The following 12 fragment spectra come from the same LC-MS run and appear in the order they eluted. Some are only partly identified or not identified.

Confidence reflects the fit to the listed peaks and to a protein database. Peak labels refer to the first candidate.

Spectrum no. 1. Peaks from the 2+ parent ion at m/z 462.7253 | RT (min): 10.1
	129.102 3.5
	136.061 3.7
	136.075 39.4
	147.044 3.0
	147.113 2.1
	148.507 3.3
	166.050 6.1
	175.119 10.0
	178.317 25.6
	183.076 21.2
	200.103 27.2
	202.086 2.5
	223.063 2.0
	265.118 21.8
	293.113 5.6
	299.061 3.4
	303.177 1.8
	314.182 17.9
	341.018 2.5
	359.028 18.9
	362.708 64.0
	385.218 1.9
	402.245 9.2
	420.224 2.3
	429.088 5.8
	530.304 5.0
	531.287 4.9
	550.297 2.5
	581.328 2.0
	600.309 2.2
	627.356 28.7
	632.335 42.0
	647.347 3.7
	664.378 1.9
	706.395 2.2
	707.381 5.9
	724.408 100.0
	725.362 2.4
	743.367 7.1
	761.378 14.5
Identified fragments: immonium Y = 136.075; y1 = 175.119; a2 = 265.118; b2 = 293.113; y3-NH3 = 385.218; y3 = 402.245; y4 = 531.287; y5 = 632.335; y6-H2O = 743.367; y6 = 761.378
Candidate sequences:
  YETEQVR [90%]
Molecular formula: C39H61N11O15; Intensity explained: 30%; Observed mass: 923.436 Da

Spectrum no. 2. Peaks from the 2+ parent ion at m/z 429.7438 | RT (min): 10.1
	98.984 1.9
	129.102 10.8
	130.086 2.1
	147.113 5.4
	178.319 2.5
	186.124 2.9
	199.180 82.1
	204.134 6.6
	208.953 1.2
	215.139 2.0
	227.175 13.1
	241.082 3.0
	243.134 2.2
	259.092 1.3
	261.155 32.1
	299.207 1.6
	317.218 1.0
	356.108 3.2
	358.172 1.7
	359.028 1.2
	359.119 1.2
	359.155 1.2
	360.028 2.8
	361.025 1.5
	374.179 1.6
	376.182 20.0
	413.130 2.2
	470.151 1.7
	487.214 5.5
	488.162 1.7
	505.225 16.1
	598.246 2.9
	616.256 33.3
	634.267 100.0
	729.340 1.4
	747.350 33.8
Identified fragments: y1-H2O = 129.102; y1-NH3 = 130.086; y1 = 147.113; y2-H2O = 186.124; y2 = 204.134; b2 = 215.139; y4-H2O = 358.172; y4-NH3 = 359.155; y4 = 376.182
Candidate sequences:
  ITGLPGDGK picked at isotope +1 [45%]
Observed mass: 857.473 Da (M+1 peak)
Probable second peptide in the scan: LIEEDGGK, charge 2, m/z 430.72; its peaks: b2 = 227.175; y3 = 261.155; y5 = 505.225; y6 = 634.267; y7 = 747.350

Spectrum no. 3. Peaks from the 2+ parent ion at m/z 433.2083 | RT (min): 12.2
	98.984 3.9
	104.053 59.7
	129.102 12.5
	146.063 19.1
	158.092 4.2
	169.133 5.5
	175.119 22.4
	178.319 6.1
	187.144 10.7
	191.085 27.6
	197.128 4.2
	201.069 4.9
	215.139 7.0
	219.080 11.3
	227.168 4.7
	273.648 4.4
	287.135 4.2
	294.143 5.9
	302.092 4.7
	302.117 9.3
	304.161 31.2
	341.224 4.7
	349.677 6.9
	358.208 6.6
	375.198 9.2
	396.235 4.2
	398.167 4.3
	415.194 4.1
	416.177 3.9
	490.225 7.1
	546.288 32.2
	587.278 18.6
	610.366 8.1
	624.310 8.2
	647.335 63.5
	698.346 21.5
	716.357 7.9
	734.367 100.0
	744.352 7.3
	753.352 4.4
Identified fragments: immonium M = 104.053; y1-NH3 = 158.092; y1 = 175.119; int(TI-CO) = 187.144; a2 = 191.085; int(TI-H2O) = 197.128; b2-H2O = 201.069; int(TI) = 215.139; b2 = 219.080; y4²⁺ = 273.648; y2-NH3 = 287.135; b3-H2O = 302.117; y2 = 304.161; y3-H2O = 415.194; y3-NH3 = 416.177; y4 = 546.288; y5 = 647.335; y6-H2O = 716.357; y6 = 734.367
Candidate sequences:
  MSTIEER [80%]
Observed mass: 864.402 Da

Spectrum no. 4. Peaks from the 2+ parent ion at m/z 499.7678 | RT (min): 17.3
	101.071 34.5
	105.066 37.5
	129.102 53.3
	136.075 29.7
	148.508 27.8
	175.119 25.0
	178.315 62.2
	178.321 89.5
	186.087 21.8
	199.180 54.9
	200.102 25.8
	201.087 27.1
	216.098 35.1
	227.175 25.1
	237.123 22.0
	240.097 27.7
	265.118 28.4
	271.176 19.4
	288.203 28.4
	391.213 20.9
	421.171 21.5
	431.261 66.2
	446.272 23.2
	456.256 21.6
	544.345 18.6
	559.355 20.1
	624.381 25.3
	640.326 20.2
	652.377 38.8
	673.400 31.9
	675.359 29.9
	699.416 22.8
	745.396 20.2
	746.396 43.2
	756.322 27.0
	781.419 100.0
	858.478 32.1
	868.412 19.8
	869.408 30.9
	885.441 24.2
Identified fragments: immonium Q = 101.071; y2-H2O = 200.102; y2-NH3 = 201.087; b7²⁺ = 391.213; b4 = 456.256; a6 = 624.381; b6 = 652.377; b7 = 781.419; y8-NH3 = 868.412; y8 = 885.441
Candidate sequences:
  LGERPVEQA [85%]
Molecular formula: C42H71N13O15; Intensity explained: 25%; Observed mass: 997.521 Da

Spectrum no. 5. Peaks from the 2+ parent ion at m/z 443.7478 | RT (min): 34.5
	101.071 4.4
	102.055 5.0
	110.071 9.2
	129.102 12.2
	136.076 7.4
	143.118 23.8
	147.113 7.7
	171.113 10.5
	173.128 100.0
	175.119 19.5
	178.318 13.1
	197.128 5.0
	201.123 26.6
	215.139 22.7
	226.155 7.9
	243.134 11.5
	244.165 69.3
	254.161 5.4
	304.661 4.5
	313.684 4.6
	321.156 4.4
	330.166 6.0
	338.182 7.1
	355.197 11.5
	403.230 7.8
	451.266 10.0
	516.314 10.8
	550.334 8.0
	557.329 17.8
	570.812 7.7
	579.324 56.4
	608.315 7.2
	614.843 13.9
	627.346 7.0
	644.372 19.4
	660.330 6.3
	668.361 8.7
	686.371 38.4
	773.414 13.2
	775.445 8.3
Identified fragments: immonium E = 102.055; y1-H2O = 129.102; y1 = 147.113; a2 = 173.128; b2 = 201.123; int(LE-CO) = 215.139; y2-H2O = 226.155; int(LE) = 243.134; y2 = 244.165; b3 = 330.166; y3-H2O = 355.197; y5 = 557.329; y6-H2O = 668.361; y6 = 686.371
Candidate sequences:
  SLELAEPK [70%]
Observed mass: 885.481 Da

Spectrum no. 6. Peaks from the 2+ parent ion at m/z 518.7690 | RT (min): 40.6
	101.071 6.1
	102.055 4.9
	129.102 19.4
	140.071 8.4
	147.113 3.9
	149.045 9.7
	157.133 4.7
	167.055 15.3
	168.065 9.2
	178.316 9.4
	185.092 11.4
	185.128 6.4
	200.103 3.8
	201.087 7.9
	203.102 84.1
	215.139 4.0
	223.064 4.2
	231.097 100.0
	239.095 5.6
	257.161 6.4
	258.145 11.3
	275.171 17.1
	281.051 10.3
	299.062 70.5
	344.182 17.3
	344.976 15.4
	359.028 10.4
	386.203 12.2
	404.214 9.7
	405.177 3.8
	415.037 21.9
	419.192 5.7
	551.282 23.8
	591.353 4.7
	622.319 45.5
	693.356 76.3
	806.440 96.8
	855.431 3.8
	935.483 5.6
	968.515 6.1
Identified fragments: -
Candidate sequences: unidentified
Observed mass: 1035.523 Da

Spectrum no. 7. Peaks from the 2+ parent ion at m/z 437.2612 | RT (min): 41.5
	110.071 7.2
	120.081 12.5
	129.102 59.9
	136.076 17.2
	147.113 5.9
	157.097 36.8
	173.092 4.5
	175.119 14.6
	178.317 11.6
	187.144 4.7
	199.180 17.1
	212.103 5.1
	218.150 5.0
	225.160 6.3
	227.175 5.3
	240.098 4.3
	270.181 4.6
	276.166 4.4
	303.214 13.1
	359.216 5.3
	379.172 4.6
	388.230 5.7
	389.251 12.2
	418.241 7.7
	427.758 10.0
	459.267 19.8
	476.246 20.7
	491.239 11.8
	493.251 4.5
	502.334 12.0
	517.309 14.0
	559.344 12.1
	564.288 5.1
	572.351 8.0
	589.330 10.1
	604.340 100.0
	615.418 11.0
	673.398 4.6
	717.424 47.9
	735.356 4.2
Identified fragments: a2 = 129.102; b2 = 157.097; y1 = 175.119; b3 = 270.181; y2 = 276.166; y6²⁺ = 359.216; y3 = 389.251; y5 = 604.340; y6 = 717.424
Candidate sequences:
  VGLQSLTR [60%]
Observed mass: 872.508 Da

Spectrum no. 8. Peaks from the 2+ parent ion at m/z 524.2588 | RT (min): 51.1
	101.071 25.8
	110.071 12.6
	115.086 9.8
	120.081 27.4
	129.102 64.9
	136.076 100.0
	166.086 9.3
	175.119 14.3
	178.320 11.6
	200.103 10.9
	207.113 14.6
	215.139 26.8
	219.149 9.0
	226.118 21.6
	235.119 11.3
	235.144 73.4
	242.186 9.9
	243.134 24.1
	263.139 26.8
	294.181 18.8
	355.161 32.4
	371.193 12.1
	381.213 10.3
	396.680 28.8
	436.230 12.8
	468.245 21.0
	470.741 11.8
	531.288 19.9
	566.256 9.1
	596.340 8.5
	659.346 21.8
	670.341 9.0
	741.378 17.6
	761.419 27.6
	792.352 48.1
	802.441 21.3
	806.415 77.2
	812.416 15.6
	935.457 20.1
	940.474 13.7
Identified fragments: a2 = 115.086; immonium F = 120.081; y1 = 175.119; y6²⁺ = 396.680; y4 = 566.256; y6 = 792.352
Candidate sequences:
  AALPEEFDR [65%]
Observed mass: 1046.503 Da
Probable second peptide in the scan: LEFQNIER, charge 2, m/z 524.78; its peaks: b2 = 243.134; y4 = 531.288; y5 = 659.346; y6 = 806.415; y7 = 935.457

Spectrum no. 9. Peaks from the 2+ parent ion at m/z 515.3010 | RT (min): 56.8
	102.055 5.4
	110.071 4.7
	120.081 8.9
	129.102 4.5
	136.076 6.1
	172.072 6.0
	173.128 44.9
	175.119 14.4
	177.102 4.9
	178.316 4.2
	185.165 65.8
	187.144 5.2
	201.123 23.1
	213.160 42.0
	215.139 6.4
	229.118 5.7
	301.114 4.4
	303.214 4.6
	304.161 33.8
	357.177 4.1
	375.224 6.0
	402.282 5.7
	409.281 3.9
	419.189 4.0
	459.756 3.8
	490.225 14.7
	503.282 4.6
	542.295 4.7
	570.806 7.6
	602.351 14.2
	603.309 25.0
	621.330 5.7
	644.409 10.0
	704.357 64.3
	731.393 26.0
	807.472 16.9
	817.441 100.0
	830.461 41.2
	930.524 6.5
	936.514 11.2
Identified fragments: immonium E = 102.055; y1 = 175.119; a2 = 185.165; int(LT-CO) = 187.144; int(LD-CO) = 201.123; b2 = 213.160; int(LT) = 215.139; int(LD) = 229.118; y2 = 304.161; b4-H2O = 409.281; y4 = 490.225; y5 = 603.309; y6 = 704.357; y7 = 817.441
Candidate sequences:
  LVLTLDAER [95%]
Molecular formula: C45H80N12O15; Intensity explained: 61%; Observed mass: 1028.587 Da
Probable second peptide in the scan: NGETGFEYELVKR, charge 3, m/z 514.59; its peaks: b2 = 172.072; b3 = 301.114; y2 = 303.214; y3 = 402.282; y5 = 644.409; y6 = 807.472; y7 = 936.514

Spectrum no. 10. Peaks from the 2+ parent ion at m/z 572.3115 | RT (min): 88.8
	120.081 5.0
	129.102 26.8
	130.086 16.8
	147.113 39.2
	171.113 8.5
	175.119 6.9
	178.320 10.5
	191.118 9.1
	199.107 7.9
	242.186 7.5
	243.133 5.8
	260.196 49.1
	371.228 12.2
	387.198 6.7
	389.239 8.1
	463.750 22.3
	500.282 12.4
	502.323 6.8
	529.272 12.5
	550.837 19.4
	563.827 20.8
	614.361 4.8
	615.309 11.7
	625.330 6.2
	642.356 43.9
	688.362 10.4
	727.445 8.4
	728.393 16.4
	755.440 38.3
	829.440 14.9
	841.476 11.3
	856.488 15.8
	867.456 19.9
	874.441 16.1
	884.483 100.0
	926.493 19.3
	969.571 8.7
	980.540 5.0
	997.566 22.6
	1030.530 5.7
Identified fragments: b2 = 171.113; y1 = 175.119; a3 = 242.186; y6 = 688.362; y7 = 874.441; y9 = 1030.530
Candidate sequences:
  LGVWDGIVER [90%]
Molecular formula: C52H82N14O15; Intensity explained: 8%; Observed mass: 1142.608 Da

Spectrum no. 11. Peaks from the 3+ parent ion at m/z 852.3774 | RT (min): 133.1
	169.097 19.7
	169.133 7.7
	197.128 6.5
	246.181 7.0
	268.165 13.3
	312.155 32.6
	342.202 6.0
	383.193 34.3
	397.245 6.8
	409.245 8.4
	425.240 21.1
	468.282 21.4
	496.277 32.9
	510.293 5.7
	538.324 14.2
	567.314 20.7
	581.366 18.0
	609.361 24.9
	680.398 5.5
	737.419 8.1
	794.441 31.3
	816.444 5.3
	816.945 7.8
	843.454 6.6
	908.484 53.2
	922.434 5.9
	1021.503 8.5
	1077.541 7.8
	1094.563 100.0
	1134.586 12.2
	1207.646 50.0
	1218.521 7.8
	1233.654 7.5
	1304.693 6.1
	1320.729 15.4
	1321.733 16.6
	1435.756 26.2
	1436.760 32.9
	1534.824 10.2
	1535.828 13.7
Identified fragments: y10 = 1218.521
Candidate sequences:
  WNSLYLESDQTPWDDDIAC[+57.0215]AR [45%]
Observed mass: 2554.110 Da
Probable second peptide in the scan: APVDLLWNGGIGTYVK, charge 2, m/z 851.96; its peaks: b2 = 169.097; y2 = 246.181; b3 = 268.165; b4 = 383.193; y3 = 409.245; b5 = 496.277; y4 = 510.293; y5 = 567.314; b6 = 609.361; y6 = 680.398; y7 = 737.419; y8 = 794.441; y9 = 908.484; y10 = 1094.563; y11 = 1207.646; y12 = 1320.729; y13 = 1435.756; y14 = 1534.824

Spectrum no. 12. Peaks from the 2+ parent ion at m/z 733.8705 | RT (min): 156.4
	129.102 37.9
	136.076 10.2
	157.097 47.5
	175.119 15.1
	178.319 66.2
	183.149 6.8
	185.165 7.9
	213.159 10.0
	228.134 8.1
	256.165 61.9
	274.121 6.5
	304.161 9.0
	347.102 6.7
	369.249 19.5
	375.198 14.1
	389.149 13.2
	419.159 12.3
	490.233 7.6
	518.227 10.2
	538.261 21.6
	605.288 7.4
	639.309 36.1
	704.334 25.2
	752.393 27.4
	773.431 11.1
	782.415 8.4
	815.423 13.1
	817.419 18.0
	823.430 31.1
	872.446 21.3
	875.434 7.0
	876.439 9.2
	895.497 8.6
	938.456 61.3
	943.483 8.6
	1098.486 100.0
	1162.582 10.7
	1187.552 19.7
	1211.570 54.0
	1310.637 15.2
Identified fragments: -
Candidate sequences: no confident match
Observed mass: 1465.726 Da

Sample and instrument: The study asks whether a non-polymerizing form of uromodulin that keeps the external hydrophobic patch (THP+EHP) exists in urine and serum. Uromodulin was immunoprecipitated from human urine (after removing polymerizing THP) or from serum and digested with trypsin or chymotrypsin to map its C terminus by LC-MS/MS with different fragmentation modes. Conditions of this sample: organism: Homo sapiens; method: Orbitrap Fusion Lumos, trypsin digest, EThcD. Digestion protease: trypsin. The data were collected using HCD fragmentation.